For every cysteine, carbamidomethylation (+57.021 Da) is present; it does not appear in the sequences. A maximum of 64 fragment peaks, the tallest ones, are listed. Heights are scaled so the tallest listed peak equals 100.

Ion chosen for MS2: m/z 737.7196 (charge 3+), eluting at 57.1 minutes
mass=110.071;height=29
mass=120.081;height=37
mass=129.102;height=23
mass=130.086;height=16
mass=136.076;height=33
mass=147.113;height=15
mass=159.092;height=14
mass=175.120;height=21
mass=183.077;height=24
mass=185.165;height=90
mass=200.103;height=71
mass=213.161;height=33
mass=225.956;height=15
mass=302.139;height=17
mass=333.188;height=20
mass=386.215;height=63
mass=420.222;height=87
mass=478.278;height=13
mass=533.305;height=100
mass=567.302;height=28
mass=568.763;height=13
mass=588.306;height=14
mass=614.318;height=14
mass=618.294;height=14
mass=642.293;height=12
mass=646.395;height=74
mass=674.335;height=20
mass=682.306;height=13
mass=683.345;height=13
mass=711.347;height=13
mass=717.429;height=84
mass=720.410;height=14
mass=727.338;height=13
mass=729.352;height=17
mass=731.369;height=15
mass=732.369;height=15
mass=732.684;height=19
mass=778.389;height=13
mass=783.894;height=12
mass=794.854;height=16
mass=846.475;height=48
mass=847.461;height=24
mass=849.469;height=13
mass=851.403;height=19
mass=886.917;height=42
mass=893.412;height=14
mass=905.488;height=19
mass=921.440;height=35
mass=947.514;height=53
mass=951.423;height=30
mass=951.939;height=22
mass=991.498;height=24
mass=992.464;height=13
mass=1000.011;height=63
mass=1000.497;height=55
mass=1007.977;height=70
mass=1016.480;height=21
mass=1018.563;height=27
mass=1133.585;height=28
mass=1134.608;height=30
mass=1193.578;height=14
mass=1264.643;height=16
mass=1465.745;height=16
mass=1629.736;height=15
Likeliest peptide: LVGPSGHVTGIDMTEALISASR
Est. probability: 99%
Other possibilities: none found
PTMs: none; Molecular formula: C94H159N27O32S; Monoisotopic mass: 2210.1365 Da; Precursor error: +0.2 ppm; Share of listed intensity explained: 47%; Bond coverage: 12 of 21; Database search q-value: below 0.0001; Order taken from the database: L1-V2, G3-G10, A20-S21
Annotation:
y1+ +R: 175.12
y3+ +AS: 333.19
y4+ +S: 420.22
y5+ +I: 533.31
y6+ +L: 646.40
y7+ +A: 717.43
y8+ +E: 846.48
y9+ +T: 947.51
y11+ +DM: 1193.58
y20++: 1000.01
b2+ +LV: 213.16
b10+: 905.49
b11+ +I: 1018.56
b12+ +D: 1133.59
b12++: 567.30
b13+ +M: 1264.64
b14++ +T: 683.35
y20-NH3++: 991.50
b14-H2O++: 674.34
a2+: 185.17
Imm-H: 110.07

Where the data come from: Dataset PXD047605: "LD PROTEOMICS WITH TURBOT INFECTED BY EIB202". Sampled organism(s): Scophthalmus maximus. Experimental condition: material: liver lipid droplets; time: 48 hours post-injection; treatment: PBS injection (control). Digestion of the proteins employed trypsin. Instrument: Q Exactive HF, HCD.